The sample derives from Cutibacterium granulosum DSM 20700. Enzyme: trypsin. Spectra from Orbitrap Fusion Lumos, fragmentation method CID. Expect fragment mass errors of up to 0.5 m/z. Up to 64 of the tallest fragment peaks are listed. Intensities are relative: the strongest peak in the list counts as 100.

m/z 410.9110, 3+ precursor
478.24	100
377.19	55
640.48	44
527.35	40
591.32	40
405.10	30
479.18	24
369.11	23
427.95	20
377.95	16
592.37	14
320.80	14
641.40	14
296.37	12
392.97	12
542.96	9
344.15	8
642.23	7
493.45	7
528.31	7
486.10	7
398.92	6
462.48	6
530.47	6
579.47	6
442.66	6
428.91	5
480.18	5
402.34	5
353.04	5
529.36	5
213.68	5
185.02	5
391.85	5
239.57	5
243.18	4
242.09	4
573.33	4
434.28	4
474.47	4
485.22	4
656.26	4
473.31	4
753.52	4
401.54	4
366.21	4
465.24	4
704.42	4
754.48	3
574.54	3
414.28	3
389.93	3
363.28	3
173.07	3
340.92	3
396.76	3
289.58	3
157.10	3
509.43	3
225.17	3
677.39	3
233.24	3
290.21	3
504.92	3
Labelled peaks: 290.21 (y(2) +DR), 377.19 (y(3) +S), 478.24 (y(4) +T), 591.32 (y(5) +I), 296.37 (y(5)++), 704.42 (y(6) +L), 414.28 (b(4)), 527.35 (b(5) +L), 640.48 (b(6) +L), 320.80 (b(6)++), 753.52 (b(7) +I), 427.95 (b(8)++ +T), 157.10 (y(1)-H2O), 405.10 (p-H2O+++), 479.18 (y(4) isotope), 528.31 (b(5) isotope), 592.37 (y(5) isotope), 641.40 (b(6) isotope)
Assignment: RSAVLLITSDR (confidence 0.99)
PTMs: none; Molecular formula: C52H95N17O17; Precursor mass error: +1.6 ppm; Share of listed intensity explained: 64%; Bond coverage: 6 of 10; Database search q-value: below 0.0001; Protein: ATP synthase gamma chain (atpG, A0A9X5LUV8); Protein's organism: Cutibacterium granulosum; Precursor neutral mass: 1229.711 Da; Order taken from the database: R1-V4, D10-R11